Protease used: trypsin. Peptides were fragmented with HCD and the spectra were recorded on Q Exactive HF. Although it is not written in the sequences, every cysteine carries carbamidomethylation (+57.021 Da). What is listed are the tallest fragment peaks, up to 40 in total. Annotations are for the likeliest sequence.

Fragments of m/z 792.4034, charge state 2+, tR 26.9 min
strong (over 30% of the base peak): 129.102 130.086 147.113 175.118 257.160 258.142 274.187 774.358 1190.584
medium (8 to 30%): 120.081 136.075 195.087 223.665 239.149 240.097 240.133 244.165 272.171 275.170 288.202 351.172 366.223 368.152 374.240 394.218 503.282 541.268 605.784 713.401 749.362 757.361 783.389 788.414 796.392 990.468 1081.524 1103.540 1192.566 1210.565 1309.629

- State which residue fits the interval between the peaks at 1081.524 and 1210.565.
  Taking the difference yields 129.041, in agreement with glutamate (E), residue mass 129.043.

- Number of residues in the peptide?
  15 residues in total.

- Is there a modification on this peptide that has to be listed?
  Nope.

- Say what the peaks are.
  y1-18 (129.102), y1-17 (130.086), y1 (147.113), GH internal (195.087), b3-18 (239.149), b3-17 (240.133), b3 (257.160), y2-17 (258.142), y2 (275.170), a4 (366.223), y3 (374.240), b4 (394.218), y4 (503.282), b11(2+) (541.268), b12(2+) (605.784), prec-18(2+) (783.389), y7 (788.414), b8 (796.392), y9 (990.468), b11 (1081.524), y10 (1103.540), y11 (1190.584), b12-18 (1192.566), b12 (1210.565), b13 (1309.629)

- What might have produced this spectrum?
  AKGHSLSDGLDEVQK, probability 99%

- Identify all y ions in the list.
  y1, y2, y3, y4, y7, y9, y10 and y11.

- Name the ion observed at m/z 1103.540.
  The peak at m/z 1103.540 is the ion y10, which here means the last 10 residues (LSDGLDEVQK), charge 1+.

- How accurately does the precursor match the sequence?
  Taking 792.4048 as the calculated m/z, the error equals -1.8 ppm.

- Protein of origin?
  Metaxin-2 (Mtx2, O88441), residues 94 to 108.